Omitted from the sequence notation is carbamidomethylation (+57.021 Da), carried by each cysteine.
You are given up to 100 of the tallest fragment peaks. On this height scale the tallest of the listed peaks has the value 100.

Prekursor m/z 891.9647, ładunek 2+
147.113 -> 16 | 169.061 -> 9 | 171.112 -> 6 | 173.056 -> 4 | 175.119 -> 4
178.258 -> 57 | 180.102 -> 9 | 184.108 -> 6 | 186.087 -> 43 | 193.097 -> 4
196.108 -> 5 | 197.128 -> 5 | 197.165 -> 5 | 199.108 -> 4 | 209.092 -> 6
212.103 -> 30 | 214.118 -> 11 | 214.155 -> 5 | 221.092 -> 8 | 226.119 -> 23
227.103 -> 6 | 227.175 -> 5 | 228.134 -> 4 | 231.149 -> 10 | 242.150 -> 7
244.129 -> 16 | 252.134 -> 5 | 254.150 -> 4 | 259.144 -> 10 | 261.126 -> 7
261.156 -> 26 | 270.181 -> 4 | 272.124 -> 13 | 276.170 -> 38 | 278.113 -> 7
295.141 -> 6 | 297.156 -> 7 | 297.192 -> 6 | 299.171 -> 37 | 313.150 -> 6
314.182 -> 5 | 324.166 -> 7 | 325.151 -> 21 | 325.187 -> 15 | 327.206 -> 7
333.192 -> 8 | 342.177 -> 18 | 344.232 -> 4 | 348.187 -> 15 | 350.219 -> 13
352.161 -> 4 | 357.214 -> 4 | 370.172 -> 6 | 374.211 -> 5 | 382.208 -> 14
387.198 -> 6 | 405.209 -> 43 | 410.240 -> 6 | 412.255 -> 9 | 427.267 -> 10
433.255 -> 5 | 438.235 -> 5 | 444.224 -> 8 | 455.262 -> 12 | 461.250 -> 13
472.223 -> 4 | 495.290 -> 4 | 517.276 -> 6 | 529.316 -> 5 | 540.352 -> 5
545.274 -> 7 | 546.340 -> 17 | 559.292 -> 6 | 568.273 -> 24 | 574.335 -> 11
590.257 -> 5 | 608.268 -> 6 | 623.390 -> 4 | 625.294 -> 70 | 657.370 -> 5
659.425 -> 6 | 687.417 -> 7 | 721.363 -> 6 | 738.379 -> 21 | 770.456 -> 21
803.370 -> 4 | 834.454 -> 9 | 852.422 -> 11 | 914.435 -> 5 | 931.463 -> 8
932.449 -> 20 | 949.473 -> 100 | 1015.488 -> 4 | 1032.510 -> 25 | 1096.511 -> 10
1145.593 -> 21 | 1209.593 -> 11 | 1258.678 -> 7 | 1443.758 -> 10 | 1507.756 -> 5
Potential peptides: {"FKGQILM(ox)PNIGYGSNK": 0.99}
Modified residues: oxidation on M7; Molecular formula: C80H127N21O23S; Calculated monoisotopic mass: 1781.9134 Da; Cleavages seen: 14 of 15; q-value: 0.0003; Source protein: Large ribosomal subunit protein eL32 (RPL32, P62910); Location: 49-64; Protein's organism: Homo sapiens
Peaks accounted for: 949.473 y9, 625.294 y6, 186.087 int(GQ), 405.209 y4, 276.170 b2, 299.171 int(GQI), 212.103 int(PN), 261.156 y2, 1032.510 y10-CH4SO, 568.273 y5, 738.379 y7, 770.456 b7-CH4SO, 1145.593 y11-CH4SO, 932.449 y9-NH3, 546.340 a5, 244.129 y2-NH3, 147.113 y1, 325.187 int(PNI), 348.187 y3, 382.208 int(PNIG), 461.250 b4, 574.335 b5, 852.422 y8, 1209.593 y11, 427.267 int(KGQI), 1443.758 y14-CH4SO, 1096.511 y10, 259.144 b2-NH3, 834.454 b7, 412.255 int(GQIL), 333.192 b3, 444.224 b4-NH3, 931.463 y9-H2O, 221.092 int(GY), 1258.678 y12-CH4SO, 687.417 b6, 261.126 int(LM(ox)), 545.274 int(PNIGY), 278.113 int(GYG), 242.150 int(QI), 659.425 a6, 171.112 int(IG), 184.108 int(PN-CO), 387.198 y4-H2O, 608.268 y6-NH3, 314.182 int(KGQ), 1507.756 y14, 214.155 int(QI-CO), 374.211 int(ILM(ox)), 433.255 a4, 227.175 int(IL), 193.097 int(GY-CO), 228.134 int(NI), 472.223 int(LM(ox)PN)

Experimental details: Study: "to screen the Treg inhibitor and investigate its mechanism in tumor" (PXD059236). Sampled organism(s): Homo sapiens. Sample conditions: strain: HEK293T expressing RUNX1-Clu-Myc; genotype: overexpression of RUNX1-Clu-Myc; treatment: MG132 then Lanatoside C; dose: MG132 5 µM; time: MG132 1 h, then Lanatoside C 6 h. The digesting enzyme was trypsin. The mass spectrometer used was Orbitrap Fusion Lumos, with HCD as the fragmentation method.